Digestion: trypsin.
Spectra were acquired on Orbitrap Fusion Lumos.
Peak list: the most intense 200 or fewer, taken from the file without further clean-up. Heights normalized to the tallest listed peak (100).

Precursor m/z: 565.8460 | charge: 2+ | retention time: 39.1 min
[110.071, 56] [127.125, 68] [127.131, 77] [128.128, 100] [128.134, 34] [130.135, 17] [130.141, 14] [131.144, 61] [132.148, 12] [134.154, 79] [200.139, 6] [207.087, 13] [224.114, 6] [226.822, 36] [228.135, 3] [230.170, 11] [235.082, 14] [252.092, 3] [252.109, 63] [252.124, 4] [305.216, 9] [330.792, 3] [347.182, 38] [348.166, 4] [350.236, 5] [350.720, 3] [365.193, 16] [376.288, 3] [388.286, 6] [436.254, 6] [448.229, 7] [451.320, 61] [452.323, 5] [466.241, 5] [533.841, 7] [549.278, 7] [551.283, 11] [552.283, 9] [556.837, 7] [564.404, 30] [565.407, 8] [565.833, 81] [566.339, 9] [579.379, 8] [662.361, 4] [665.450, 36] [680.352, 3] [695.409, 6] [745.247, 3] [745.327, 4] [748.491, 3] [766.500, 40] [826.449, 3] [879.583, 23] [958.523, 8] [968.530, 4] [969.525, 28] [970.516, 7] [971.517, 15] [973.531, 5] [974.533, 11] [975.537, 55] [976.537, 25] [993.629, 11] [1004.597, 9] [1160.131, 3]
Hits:
1) HNLTTLK[TMTpro] (0.98)
Molecular formula: C44[13C]7H88N12[15N]2O14 | Monoisotopic mass: 1129.6780 Da | Mass error: -0.5 ppm | Intensity explained: 67% | Bonds covered: 5 of 6
Assigned peaks: 451.320: y1, 665.450: y3, 766.500: y4, 879.583: y5, 993.629: y6, 252.109: b2, 365.193: b3, 466.241: b4, 748.491: y4-H2O, 235.082: b2-NH3, 347.182: b3-H2O, 348.166: b3-NH3, 448.229: b4-H2O, 549.278: b5-H2O, 662.361: b6-H2O, 224.114: a2, 556.837: p-H2O++, 200.139: internal-NL-CO, 228.135: internal-NL, 110.071: imm. H, 305.216: cleaved tag, 127.125: tag reporter, 127.131: tag reporter, 128.128: tag reporter, 128.134: tag reporter, 130.135: tag reporter, 130.141: tag reporter, 131.144: tag reporter, 132.148: tag reporter, 134.154: tag reporter, 452.323: y1 M+1